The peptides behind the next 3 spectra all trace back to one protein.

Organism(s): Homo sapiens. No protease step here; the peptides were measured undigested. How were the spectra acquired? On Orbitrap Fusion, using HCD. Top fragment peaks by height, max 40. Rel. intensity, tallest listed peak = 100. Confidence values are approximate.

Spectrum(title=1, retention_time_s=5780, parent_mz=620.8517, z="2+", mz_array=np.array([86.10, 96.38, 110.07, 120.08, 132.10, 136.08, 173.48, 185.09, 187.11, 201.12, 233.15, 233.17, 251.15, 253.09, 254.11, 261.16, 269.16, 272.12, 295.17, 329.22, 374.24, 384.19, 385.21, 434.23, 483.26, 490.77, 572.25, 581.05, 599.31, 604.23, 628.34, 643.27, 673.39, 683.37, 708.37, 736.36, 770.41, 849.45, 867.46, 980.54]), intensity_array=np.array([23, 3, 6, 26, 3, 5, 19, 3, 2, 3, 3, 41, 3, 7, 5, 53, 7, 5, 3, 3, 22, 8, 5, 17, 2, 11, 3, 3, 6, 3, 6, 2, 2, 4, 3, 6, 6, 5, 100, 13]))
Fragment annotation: imm L/I = 86.10, imm H = 110.07, imm F = 120.08, y1+ = 132.10, internal PS = 185.09, internal SL = 201.12, a2+ = 233.17, y2-H2O+ = 251.15, internal DH = 253.09, internal PSS-H2O = 254.11, b2+ = 261.16, y2+ = 269.16, internal PSS = 272.12, b3+ = 374.24, y3+ = 384.19, internal IPSS = 385.21, y8++ = 434.23, y4+ = 483.26, y9++ = 490.77, internal PSSLVD = 599.31, y6+ = 683.37, y7+ = 770.41, y8-H2O+ = 849.45, y8+ = 867.46, y9+ = 980.54
Candidate: FLIPSSLVDHL - 99%

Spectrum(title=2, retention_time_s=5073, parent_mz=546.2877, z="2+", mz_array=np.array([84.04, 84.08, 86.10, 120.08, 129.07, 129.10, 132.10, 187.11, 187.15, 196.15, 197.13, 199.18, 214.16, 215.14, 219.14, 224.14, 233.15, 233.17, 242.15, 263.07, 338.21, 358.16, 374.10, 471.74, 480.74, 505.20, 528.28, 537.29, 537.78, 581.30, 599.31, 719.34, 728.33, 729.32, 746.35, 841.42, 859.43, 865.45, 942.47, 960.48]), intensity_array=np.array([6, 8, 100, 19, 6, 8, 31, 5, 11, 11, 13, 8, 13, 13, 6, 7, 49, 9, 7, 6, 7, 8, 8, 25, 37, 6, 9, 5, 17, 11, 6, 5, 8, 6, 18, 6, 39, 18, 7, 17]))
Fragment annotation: imm E-H2O = 84.04, imm L/I = 86.10, y1+ = 132.10, a2+ = 214.16, y2-H2O+ = 215.14, b2-H2O+ = 224.14, y2+ = 233.15, b2+ = 242.15, internal DM(+15.99) = 263.07, b3-NH3+ = 338.21, internal LED = 358.16, internal LEDM(+15.99) = 505.20, p-H2O++ = 537.29, b5-H2O+ = 581.30, b5+ = 599.31, y6-H2O+ = 719.34, b6-H2O+ = 728.33, b6-NH3+ = 729.32, b6+ = 746.35, b7-H2O+ = 841.42, b7+ = 859.43, b8-H2O+ = 942.47, b8+ = 960.48
Candidate: QILEDM(+15.99)ITI - 99%

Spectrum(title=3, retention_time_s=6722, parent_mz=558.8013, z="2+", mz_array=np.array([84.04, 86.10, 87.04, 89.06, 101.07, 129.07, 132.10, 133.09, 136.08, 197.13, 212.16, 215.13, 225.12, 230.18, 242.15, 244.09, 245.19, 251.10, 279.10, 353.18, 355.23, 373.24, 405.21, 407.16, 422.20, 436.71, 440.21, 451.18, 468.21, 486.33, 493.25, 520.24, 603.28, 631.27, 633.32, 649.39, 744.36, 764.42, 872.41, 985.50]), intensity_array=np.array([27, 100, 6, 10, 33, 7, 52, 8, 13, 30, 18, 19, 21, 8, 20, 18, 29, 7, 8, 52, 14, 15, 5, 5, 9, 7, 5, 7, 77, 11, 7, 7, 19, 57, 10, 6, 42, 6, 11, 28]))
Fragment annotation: a1+ = 84.04, imm L/I = 86.10, imm Q = 101.07, y1+ = 132.10, imm Y = 136.08, a2+ = 197.13, b2+ = 225.12, internal LQ = 242.15, internal QD = 244.09, y2+ = 245.19, internal DY-CO = 251.10, internal DY = 279.10, b3+ = 353.18, y3-H2O+ = 355.23, y3+ = 373.24, internal YIQ = 405.21, internal QDY = 407.16, a4+ = 440.21, b4-NH3+ = 451.18, b4+ = 468.21, y4+ = 486.33, internal LQDY = 520.24, a5+ = 603.28, b5+ = 631.27, y5+ = 649.39, b6+ = 744.36, y6+ = 764.42, b7+ = 872.41, b8+ = 985.50
Candidate: (-17.03)-QLQDYIQLL - 99%

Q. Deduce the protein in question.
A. Nuclear pore complex protein Nup160 (NUP160, Q12769).

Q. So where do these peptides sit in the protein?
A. FLIPSSLVDHL (567-577), QILEDMITI (641-649), QLQDYIQLL (890-898).

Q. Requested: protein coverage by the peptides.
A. Coverage by residue: 29 of 1436 (2%).